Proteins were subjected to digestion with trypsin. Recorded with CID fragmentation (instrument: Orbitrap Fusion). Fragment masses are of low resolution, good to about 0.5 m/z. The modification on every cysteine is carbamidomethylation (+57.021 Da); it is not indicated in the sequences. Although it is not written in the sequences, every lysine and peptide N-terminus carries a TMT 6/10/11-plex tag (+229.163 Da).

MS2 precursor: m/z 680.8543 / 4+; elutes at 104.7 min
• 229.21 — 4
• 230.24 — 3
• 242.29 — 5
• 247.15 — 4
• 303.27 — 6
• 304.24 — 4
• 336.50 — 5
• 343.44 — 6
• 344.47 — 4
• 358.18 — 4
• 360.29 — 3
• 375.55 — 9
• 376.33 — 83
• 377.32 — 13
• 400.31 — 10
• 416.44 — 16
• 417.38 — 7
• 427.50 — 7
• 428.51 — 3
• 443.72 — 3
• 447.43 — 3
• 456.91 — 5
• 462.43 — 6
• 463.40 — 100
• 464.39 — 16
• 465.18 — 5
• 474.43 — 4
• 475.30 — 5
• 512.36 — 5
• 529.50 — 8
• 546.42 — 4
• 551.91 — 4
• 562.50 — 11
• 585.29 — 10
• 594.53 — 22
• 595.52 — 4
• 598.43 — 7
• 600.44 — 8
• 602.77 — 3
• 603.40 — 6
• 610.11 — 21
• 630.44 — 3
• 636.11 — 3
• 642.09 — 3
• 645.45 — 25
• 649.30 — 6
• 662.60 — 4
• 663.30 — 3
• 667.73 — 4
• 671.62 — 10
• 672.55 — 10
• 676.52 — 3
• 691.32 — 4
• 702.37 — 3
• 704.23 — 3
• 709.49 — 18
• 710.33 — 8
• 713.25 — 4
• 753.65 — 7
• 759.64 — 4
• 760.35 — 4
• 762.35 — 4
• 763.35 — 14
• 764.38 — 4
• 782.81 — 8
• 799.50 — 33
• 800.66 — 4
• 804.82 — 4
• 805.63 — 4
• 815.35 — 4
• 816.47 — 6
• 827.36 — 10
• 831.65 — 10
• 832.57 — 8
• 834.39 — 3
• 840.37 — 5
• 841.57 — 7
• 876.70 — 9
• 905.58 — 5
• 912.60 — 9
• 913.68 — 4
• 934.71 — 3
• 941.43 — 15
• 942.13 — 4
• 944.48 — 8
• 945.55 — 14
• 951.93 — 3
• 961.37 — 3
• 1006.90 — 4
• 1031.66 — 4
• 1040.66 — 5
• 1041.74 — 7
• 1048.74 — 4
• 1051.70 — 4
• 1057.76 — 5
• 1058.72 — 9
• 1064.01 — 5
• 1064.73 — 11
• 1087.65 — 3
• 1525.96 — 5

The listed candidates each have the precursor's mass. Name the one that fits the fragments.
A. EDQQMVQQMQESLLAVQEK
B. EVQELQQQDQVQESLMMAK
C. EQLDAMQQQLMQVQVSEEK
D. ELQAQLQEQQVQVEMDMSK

Option D.

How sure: firm
Fragment annotation: y1 (376.33) | y1 iso1 (377.32) | b5^2 (400.31) | y2 (463.40) | y2 iso1 (464.39) | y3 (594.53) | y3 iso1 (595.52) | b3 (600.44) | b4 (671.62) | y4 (709.49) | y4 iso1 (710.33) | b11^2 (763.35) | b5 (799.50) | b5 iso1 (800.66) | b12^2 (827.36) | b13^2 (876.70) | b6 (912.60) | b6 iso1 (913.68) | b14^2 (941.43) | b7 (1040.66)